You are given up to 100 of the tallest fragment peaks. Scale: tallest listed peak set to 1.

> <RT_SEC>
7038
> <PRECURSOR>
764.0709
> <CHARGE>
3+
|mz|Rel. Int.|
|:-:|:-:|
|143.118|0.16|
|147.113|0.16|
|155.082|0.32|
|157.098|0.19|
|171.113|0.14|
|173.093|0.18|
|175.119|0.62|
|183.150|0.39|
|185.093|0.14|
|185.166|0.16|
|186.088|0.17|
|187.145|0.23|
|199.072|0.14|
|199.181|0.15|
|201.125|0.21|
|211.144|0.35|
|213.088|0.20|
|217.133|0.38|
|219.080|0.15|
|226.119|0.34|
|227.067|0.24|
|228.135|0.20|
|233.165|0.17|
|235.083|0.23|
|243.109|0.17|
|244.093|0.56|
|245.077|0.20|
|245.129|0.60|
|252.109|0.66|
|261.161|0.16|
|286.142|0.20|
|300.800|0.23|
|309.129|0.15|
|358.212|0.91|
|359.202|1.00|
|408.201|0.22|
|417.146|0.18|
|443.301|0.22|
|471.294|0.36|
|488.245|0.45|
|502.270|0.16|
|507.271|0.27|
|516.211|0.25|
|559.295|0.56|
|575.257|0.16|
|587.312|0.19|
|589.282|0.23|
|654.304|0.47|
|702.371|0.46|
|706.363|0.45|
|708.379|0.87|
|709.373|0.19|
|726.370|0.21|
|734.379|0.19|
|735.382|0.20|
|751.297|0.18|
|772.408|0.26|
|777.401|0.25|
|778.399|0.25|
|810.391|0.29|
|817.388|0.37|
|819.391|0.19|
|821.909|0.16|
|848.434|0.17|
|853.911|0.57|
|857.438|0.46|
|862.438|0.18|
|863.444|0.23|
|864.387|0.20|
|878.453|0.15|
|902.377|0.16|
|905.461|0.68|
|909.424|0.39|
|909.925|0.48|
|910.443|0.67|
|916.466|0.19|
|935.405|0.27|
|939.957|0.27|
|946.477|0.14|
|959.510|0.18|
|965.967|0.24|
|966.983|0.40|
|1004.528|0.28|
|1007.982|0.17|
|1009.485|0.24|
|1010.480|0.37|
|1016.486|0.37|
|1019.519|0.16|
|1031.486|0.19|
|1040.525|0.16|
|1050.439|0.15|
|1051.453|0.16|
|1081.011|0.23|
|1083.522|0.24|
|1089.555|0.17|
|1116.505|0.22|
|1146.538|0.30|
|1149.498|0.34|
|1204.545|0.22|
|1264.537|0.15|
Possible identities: {"IPFLLSGTSYKDLM(ox)PHDLAR": 0.90}
Theoretical neutral mass: 2289.1827 Da
Precursor error: +3.5 ppm
From protein: Trifunctional enzyme subunit beta, mitochondrial (Hadhb, Q60587)
Order not fixed by the main ion series: G7-K11, D12-M14, P15-A19
Peak labels:
mz,ion
175.119,y(1)
183.150,a(2)
211.144,b(2)
358.212,b(3)
443.301,a(4)
471.294,b(4)
708.379,y(6)
726.370,y(19)+++
778.399,y(14)-CH4SO++
810.391,y(14)++
821.909,y(15)-CH4SO++
853.911,y(15)++
878.453,y(16)-CH4SO++
910.443,y(16)++
966.983,y(17)++
1019.519,y(9)-CH4SO
1040.525,y(18)++
1083.522,y(9)

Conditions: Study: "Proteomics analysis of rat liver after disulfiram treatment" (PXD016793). The sample is from Rattus norvegicus. The sample: strain: Sprague-Dawley; material: liver; treatment: disulfiram; dose: 100 mg/kg body weight; medium: standard diet; time: 12 weeks. For digestion, trypsin was used. MS/MS on Q Exactive, fragmentation by HCD.